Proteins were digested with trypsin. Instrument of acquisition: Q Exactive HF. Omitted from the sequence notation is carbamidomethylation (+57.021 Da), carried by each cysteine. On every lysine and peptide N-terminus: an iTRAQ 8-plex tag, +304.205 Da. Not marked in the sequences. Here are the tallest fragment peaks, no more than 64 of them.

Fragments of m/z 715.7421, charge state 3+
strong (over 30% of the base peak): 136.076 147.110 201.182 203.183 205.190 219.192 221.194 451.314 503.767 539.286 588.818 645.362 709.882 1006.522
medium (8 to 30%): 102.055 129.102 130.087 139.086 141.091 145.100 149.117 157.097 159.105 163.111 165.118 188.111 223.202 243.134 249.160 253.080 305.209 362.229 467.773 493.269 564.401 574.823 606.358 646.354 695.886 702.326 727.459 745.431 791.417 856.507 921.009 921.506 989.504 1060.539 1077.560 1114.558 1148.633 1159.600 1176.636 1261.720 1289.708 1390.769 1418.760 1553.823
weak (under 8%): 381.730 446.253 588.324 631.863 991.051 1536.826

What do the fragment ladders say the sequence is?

Precursor at m/z 715.7421 and 3+, hence neutral mass 2144.204 Da.

The y series is read from the C-terminus and starts from water plus a proton (19.018):
y1 451.314: +432.296 = K(+304.21)
y2 564.401: +113.087 = L/I
y3 727.459: +163.058 = Y
y4 856.507: +129.048 = E
Spacing between the final y ion and MH+: 1288.70 = an unresolved gap

Series: b; read from: N-terminus; start: a proton (1.007):
b1 362.229: +361.222 = G with the terminal +304.21
b2 493.269: +131.040 = M
b3 606.358: +113.089 = L/I
b? 1006.522: +400.164 = an unresolved gap
b? 1077.560: +71.038 = A
b? 1176.636: +99.076 = V
b? 1289.708: +113.072 = L/I
b? 1418.760: +129.052 = E
MH+ minus water minus the last b ion: 708.44 = an unresolved gap

Putting the steps together: GML<400.164>AVLEYLK. This is not a full sequence. Read L as L or I.

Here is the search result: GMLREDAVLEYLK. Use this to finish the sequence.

400.164 = RED (calculated 400.171)
Its calculated mass is 2144.212 Da, and the precursor gives 2144.204.

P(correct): 99%
Matched peaks: imm(E) (102.055) | imm(Y) (136.076) | int. LE (243.134) | whole tag (305.209) | b1 (362.229) | b4++ (381.730) | b5++ (446.253) | y1 (451.314) | b2 (493.269) | b6++ (503.767) | b7++ (539.286) | y2 (564.401) | b8++ (588.818) | b3 (606.358) | b9++ (645.362) | b10++ (709.882) | y3 (727.459) | b4-NH3 (745.431) | b11++ (791.417) | y4 (856.507) | b6-NH3 (989.504) | b6 (1006.522) | b7-NH3 (1060.539) | b7 (1077.560) | a8 (1148.633) | b8-NH3 (1159.600) | b8 (1176.636) | a9 (1261.720) | b9 (1289.708) | a10 (1390.769) | b10 (1418.760)